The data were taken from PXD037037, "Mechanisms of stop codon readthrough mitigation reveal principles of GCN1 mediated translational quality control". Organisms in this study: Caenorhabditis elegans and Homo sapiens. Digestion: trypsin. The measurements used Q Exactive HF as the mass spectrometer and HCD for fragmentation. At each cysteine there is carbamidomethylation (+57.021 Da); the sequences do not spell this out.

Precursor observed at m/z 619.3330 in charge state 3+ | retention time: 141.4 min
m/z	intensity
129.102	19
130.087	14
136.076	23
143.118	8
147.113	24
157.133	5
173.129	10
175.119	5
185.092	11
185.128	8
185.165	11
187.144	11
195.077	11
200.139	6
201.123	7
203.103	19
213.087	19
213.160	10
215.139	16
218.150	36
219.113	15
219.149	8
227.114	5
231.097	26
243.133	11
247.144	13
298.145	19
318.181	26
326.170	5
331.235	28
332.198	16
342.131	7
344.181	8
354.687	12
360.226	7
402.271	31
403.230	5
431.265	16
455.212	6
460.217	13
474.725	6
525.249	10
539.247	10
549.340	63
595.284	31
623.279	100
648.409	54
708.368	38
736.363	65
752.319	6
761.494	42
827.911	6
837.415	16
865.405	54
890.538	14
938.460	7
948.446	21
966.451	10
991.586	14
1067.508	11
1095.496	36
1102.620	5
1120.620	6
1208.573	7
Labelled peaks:
- y1+, 147.113
- y2+, 218.150
- y3+, 331.235
- y4+, 402.271
- y5+, 549.340
- y6+, 648.409
- y7+, 761.494
- y8+, 890.538
- y9+, 991.586
- y10+, 1120.620
- b4+, 460.217
- b5+, 623.279
- b6+, 736.363
- b7+, 865.405
- b8+, 966.451
- b9+, 1095.496
- b10+, 1208.573
- y1-H2O+, 129.102
- y1-NH3+, 130.087
- y2-H2O+, 200.139
- y2-NH3+, 201.123
- y10-H2O+, 1102.620
- b2-NH3+, 227.114
- b8-H2O+, 948.446
- b8-H2O++, 474.725
- b9-H2O++, 539.247
- a5+, 595.284
- a6+, 708.368
- a7+, 837.415
- a8+, 938.460
- a9+, 1067.508
- AL-CO internal, 157.133
- AL internal, 185.128
- LV-CO internal, 185.165
- ET-CO internal, 203.103
- ET-H2O internal, 213.087
- LV internal, 213.160
- IE-CO internal, 215.139
- FA internal, 219.113
- VF-CO internal, 219.149
- ET internal, 231.097
- IE internal, 243.133
- VF internal, 247.144
- VFA internal, 318.181
- IET-H2O internal, 326.170
- FAL internal, 332.198
- IET internal, 344.181
- LVF internal, 360.226
- LVFA internal, 431.265
- imm Y, 136.076
Hits:
1. SRESYIETELVFALAK (0.99)
PTMs: none
Formula: C84H134N20O27
Matched intensity: 89%
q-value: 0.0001
From protein: Probable clathrin heavy chain 1 (chc-1, P34574)
Location: 1166-1181
Measured neutral mass: 1854.977 Da
Order taken from the database: S1-S4